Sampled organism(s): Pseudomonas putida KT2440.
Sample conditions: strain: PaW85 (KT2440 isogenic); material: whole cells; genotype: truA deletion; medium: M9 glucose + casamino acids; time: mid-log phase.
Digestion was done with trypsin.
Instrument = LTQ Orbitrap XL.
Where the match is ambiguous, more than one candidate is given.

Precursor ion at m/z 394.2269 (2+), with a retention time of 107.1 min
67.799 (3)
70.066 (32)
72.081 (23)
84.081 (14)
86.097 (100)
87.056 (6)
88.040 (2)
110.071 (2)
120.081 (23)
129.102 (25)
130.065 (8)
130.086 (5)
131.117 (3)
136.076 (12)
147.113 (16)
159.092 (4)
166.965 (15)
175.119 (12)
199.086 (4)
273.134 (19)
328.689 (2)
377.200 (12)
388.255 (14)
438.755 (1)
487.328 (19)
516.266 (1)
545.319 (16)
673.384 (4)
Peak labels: y(1)+ +K (147.113) | y(4)+ +AGL (388.255) | y(5)+ +V (487.328) | y(1)-H2O+ (129.102) | y(1)-NH3+ (130.086) | y(6)-NH3++ (328.689) | a(1)+ (87.056) | a(2)+ (273.134) | imm(V) (72.081) | imm(K-NH3) (84.081) | imm(L/I) (86.097) | imm(W) (159.092)
First choice: NWVAGLK
Probability: 0.65
Next best: NWVAGIK (0.25)